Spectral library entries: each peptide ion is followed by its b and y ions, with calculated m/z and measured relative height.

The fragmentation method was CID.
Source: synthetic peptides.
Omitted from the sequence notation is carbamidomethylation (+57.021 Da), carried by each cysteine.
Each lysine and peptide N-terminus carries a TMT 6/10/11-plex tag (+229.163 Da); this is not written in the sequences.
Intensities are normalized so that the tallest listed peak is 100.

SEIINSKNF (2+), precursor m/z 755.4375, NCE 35
317.202	6	b1
446.245	31	b2
532.819	1	y7^2+
559.329	28	b3
615.877	32	b7^2+
637.387	6	y3
672.413	100	b4
724.419	19	y4
786.456	12	b5
838.462	28	y5
873.488	5	b6
951.546	30	y6
1064.630	23	y7
1193.673	9	y8

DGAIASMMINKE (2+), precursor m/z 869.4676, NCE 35
345.197	35	b1
402.219	14	b2
473.256	54	b3
505.318	13	y2
541.283	1	y7^2+
586.340	57	b4
619.361	48	y3
633.343	3	y9^2+
657.377	41	b5
668.862	3	y10^2+
697.373	5	y11^2+
732.445	35	y4
744.409	28	b6
795.941	100	b11^2+
863.486	7	y5
875.449	13	b7
994.526	28	y6
1006.490	31	b8
1081.558	54	y7
1119.574	26	b9
1152.595	78	y8
1233.617	11	b10
1265.679	30	y9
1336.717	3	y10
1393.738	38	y11

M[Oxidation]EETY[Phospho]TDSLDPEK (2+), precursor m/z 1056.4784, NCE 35
376.276	12	y1
377.206	2	b1
505.318	1	y2
506.248	2	b2
602.371	100	y3
635.291	3	b3
717.398	5	y4
830.482	1	y5
917.514	19	y6
979.368	2	b5
1032.541	1	y7
1133.589	2	y8
1195.443	14	b7
1376.618	1	y9
1395.559	2	b9
1477.666	2	y10
1510.586	57	b10
1735.751	2	y12
1736.681	3	b12

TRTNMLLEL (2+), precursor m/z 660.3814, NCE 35
351.708	2	b4^2+
473.771	31	b6^2+
487.313	1	y4
530.313	37	b7^2+
594.834	100	b8^2+
702.410	2	b4
833.444	4	y7
946.534	13	b6
989.545	1	y8
1059.618	14	b7
1188.661	2	b8